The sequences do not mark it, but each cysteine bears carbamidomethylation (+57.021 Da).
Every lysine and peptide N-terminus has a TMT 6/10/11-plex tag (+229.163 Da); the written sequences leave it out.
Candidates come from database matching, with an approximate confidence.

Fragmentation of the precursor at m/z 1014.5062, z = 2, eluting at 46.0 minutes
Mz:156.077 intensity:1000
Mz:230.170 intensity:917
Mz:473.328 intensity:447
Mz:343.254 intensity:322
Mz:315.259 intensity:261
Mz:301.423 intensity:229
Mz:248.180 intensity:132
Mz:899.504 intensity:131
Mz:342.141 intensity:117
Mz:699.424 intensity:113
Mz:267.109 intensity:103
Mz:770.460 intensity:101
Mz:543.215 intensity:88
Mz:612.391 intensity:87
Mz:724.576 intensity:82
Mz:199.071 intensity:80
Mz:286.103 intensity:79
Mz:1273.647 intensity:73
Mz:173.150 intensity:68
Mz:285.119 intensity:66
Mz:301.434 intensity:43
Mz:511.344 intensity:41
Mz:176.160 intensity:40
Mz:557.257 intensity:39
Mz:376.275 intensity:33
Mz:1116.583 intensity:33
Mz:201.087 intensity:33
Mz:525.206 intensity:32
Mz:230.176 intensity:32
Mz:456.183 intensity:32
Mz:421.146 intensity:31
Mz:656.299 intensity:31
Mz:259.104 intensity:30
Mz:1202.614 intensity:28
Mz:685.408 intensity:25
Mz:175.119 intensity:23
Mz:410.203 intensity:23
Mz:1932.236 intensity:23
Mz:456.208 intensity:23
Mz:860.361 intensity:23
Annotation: 156.077 (y1+) | 285.119 (y2+) | 342.141 (y3+) | 456.183 (y4+) | 543.215 (y5+) | 656.299 (y6+) | 343.254 (b1+) | 511.344 (b3+) | 612.391 (b4+) | 699.424 (b5+) | 770.460 (b6+) | 899.504 (b7+) | 1202.614 (b10+) | 1273.647 (b11+) | 267.109 (y2-H2O+) | 525.206 (y5-H2O+) | 315.259 (a1+) | 201.087 (internal AE) | 259.104 (internal SNG) | 557.257 (internal PATSAE) | 230.170 (intact tag)
Best candidate: LPATSAESESAVISNGEH, high
Modifications: only the fixed ones
Monoisotopic mass: 2027.0010 Da
Backbone bonds with an ion: 14 of 17
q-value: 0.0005
Protein's organism: Mus musculus
Order taken from the database: P2-A3, S8-S10

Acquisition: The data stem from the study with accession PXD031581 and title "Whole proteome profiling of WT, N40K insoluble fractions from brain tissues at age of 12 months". Sample origin: Mus musculus. Conditions of this sample: run type: fraction series; material: hippocampus; time: 12 months of age; extract: RIPA-insoluble fraction (8 M urea, 2% SDS); tmt mix: wild type and N40K transgenic; fraction: 32. Enzymatic digestion was performed using trypsin. The spectra come from Q Exactive HF, and fragmentation was by HCD.